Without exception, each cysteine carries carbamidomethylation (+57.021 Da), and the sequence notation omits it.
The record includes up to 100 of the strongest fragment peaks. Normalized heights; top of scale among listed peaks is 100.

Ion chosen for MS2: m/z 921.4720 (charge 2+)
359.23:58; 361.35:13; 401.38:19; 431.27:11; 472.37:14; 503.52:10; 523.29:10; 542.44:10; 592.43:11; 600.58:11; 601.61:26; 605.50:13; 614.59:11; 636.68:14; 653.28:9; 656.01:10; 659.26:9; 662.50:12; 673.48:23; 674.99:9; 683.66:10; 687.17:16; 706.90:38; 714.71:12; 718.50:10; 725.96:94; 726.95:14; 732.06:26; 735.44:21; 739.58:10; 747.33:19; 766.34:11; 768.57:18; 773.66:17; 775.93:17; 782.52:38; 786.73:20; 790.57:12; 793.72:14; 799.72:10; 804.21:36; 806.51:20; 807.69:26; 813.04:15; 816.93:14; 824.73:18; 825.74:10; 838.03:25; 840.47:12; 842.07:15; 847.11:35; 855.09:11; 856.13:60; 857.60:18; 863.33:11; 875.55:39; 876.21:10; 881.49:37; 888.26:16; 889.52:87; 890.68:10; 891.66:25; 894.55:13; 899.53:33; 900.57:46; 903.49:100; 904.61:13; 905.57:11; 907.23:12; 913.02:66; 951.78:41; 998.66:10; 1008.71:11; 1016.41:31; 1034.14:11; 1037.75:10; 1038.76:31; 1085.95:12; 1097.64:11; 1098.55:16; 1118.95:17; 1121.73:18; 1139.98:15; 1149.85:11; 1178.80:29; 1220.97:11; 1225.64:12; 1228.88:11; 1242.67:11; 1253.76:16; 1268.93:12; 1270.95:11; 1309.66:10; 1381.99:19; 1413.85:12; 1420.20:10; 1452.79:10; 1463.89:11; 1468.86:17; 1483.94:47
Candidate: VGVAGVMSHISTGGGASLEL
How sure: 98%
Next best: n/a
Modified residues: none; Formula: C78H132N22O27S; Calculated monoisotopic mass: 1840.9353 Da; Share of listed intensity explained: 15%; Backbone bonds with an ion: 7 of 19; Residues the ladder does not order: V1-M7, S8-I10, T12-G14, G15-A16, L18-E19
Ions assigned: 614.59 b7 | 673.48 a8 | 683.66 b8-H2O | 856.13 b19++ | 891.66 y10 | 951.78 b10 | 1038.76 b11 | 1121.73 b12-H2O | 1178.80 b13-H2O | 1228.88 y13 | 1253.76 b14 | 1381.99 b16 | 1468.86 b17

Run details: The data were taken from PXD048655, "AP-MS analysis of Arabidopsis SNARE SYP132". Sample source (organism): Arabidopsis thaliana. Recorded for this sample: material: plasma membrane fraction, GFP-trap co-immunoprecipitate. Cleaved with trypsin. These are CID spectra acquired on LTQ Orbitrap Elite. Fragment m/z values are accurate only to about 0.5.